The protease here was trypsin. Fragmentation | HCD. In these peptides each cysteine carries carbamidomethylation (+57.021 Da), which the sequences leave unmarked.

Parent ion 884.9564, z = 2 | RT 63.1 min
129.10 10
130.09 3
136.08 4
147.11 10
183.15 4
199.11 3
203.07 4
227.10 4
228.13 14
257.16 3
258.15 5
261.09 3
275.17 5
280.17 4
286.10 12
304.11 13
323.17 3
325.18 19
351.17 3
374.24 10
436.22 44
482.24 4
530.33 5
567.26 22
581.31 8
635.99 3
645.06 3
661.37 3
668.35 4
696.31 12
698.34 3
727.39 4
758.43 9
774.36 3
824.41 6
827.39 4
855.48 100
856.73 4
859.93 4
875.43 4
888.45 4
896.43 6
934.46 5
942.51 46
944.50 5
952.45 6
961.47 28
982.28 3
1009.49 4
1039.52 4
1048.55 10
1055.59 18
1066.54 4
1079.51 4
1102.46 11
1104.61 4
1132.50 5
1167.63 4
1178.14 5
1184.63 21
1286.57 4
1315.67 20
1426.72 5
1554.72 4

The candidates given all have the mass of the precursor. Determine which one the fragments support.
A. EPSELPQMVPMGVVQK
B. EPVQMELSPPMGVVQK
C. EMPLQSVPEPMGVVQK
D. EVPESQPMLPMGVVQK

B, sequence EPVQMELSPPMGVVQK. The counts of b and y ions that match are 7 for A, 13 for B, 7 for C and 6 for D.

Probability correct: 99%
Fragment ions:
147.11: y_1
275.17: y_2
374.24: y_3
530.33: y_5
661.37: y_6
758.43: y_7
855.48: y_8
942.51: y_9
1055.59: y_10
1184.63: y_11
1315.67: y_12
227.10: b_2
827.39: b_7
129.10: y_1-H2O
130.09: y_1-NH3
257.16: y_2-H2O
258.15: y_2-NH3
1426.72: y_13-NH3
436.22: b_4-H2O
567.26: b_5-H2O
696.31: b_6-H2O
199.11: a_2
228.13: int. VQ
261.09: int. ME
325.18: int. PVQ
482.24: int. PPMGV